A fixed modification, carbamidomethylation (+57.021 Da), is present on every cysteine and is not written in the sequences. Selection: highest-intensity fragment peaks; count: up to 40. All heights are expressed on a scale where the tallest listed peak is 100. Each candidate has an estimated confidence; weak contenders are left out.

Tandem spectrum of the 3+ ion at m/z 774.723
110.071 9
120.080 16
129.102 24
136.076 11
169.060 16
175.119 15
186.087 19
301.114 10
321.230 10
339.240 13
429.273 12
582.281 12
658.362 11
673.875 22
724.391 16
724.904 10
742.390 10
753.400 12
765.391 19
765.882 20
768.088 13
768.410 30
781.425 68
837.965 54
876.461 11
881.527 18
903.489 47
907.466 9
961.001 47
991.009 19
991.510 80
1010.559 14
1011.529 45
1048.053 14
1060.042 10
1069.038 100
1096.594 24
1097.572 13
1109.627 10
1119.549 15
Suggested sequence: GQDTDMLNTYQQLVRTPSVR
Posterior probability: 90%
Mods: none; Bonds covered: 8 of 19
Fragment assignments: 175.119: y1, 673.875: y11²⁺, 781.425: y13²⁺, 837.965: y14²⁺, 903.489: y15²⁺, 961.001: y16²⁺, 1011.529: y17²⁺, 1069.038: y18²⁺, 186.087: b2, 301.114: b3, 1060.042: y18-H2O²⁺, 169.060: b2-NH3, 136.076: immonium Y

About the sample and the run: The sample: run type: standard. The technique used to fragment the peptides was HCD. Sample: chemically synthesised peptides.